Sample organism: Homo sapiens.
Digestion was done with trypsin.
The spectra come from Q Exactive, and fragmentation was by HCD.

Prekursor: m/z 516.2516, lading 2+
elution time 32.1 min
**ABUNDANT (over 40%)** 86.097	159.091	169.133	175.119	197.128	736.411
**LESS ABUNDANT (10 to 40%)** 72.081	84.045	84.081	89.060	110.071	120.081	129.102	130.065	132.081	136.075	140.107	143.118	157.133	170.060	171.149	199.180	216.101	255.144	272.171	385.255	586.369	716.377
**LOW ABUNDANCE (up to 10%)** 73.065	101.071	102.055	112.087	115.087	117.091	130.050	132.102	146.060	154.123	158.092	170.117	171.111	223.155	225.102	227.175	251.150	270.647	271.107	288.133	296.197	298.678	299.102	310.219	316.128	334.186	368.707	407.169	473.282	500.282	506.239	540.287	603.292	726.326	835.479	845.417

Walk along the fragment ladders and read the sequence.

From precursor m/z 516.2516 and charge 2+, the neutral mass comes to 1030.489 Da.

y series, reading in from the C-terminus, initial value water plus a proton (19.018):
y1 175.119: +156.101 = R
y2 272.171: +97.052 = P
y3 385.255: +113.084 = L/I
y4 500.282: +115.027 = D
y5 603.292: +103.010 = C
y6 716.377: +113.085 = L/I
y7 845.417: +129.040 = E
Final y -> MH+: 186.08 = W

The match is WELCDIPR (calculated mass 1030.491 Da). These steps cannot tell L from I.

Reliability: confident
Marked peaks: 175.119 (y1+) | 272.171 (y2+) | 385.255 (y3+) | 500.282 (y4+) | 603.292 (y5+) | 716.377 (y6+) | 845.417 (y7+) | 316.128 (b2+) | 158.092 (y1-NH3+) | 255.144 (y2-NH3+) | 288.133 (a2+) | 84.045 (Imm-E-H2O) | 86.097 (Imm-L/I) | 102.055 (Imm-E) | 112.087 (Imm-R-NH3) | 159.091 (Imm-W)